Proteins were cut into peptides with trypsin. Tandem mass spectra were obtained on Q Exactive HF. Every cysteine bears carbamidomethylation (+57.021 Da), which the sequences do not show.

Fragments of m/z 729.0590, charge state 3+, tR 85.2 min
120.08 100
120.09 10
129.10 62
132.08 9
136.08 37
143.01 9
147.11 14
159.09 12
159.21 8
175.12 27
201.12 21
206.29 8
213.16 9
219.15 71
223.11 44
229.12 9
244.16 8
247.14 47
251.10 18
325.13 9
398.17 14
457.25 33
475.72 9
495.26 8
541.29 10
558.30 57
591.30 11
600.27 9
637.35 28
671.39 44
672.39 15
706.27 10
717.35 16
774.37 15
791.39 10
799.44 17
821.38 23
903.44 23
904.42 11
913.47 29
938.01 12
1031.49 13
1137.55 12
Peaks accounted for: y1 175.12, y4 457.25, y5 558.30, y6 671.39, y7 799.44, y8 913.47, b2 247.14, a2 219.15, int(DI-CO) 201.12, int(DI) 229.12, imm F 120.08
Rank 1: FVVDIDKNIDINQITPNAR 90%
Theoretical neutral mass: 2184.1539 Da; Precursor error: +0.6 ppm; Intensity explained: 47%; Backbone bonds with an ion: 7 of 18; Stretches of unproven order: F1-V2, V3-I11, P16-A18